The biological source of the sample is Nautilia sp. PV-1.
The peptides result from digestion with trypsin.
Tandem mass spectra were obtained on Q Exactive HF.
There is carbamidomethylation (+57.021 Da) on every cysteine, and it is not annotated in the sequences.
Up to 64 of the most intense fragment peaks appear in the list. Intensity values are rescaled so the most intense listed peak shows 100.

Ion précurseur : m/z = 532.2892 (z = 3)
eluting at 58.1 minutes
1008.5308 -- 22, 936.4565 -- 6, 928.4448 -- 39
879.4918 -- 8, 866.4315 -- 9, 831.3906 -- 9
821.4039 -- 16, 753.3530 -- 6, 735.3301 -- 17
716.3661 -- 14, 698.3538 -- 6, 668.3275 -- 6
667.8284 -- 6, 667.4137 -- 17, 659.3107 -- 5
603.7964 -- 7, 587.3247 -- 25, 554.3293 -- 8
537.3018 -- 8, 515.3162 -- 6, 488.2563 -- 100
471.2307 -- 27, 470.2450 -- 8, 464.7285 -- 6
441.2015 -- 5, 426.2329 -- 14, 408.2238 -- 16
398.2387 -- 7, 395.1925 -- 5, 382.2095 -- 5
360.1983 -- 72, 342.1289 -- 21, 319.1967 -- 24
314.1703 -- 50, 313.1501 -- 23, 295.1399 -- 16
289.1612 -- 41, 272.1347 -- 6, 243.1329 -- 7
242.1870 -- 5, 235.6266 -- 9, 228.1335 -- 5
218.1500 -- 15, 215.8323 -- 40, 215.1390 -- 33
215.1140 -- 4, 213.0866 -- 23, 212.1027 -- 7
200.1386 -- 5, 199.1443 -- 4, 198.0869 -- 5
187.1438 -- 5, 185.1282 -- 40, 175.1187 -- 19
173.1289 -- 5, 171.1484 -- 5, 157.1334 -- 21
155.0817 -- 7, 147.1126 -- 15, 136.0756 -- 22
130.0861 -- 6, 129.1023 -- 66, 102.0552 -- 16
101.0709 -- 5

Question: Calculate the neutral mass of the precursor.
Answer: Subtract 1.00728 from the m/z and multiply the result by 3: 1593.846 Da.

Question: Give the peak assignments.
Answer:
| m/z | ion |
|---|---|
| 175.1187 | y1 +R |
| 289.1612 | y3 +GG |
| 360.1983 | y4 +A |
| 488.2563 | y5 +Q |
| 587.3247 | y6 +V |
| 716.3661 | y7 +E |
| 831.3906 | y8 +D |
| 928.4448 | y9 +P |
| 464.7285 | y9++ |
| 242.1870 | b2 +LK |
| 554.3293 | b5 +PNT |
| 667.4137 | b6 +L |
| 879.4918 | b8 +PD |
| 1008.5308 | b9 +E |
| 215.1140 | y2-NH3 |
| 272.1347 | y3-NH3 |
| 471.2307 | y5-NH3 |
| 698.3538 | y7-H2O |
| 537.3018 | b5-NH3 |
| 187.1438 | int TL-CO |
| 200.1386 | int VQ-CO |
| 212.1027 | int PN |
| 213.0866 | int PD |
| 215.1390 | int TL |
| 228.1335 | int VQ |
| 295.1399 | int PNT-H2O |
| 313.1501 | int PNT |
| 342.1289 | int PDE |
| 426.2329 | int PNTL |
| 101.0709 | imm Q |
| 102.0552 | imm E |

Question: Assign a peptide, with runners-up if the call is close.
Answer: LKPNTLPDEVQAGGR
Confidence: 0.98
Alternatives: none

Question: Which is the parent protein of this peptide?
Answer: Aconitate hydratase B (acnB, B9L6J0, Nautilia profundicola), residues 322 to 336.

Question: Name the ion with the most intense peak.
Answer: Ion y5 is the peak at m/z 488.2563: the last 5 residues (QAGGR), charge 1+.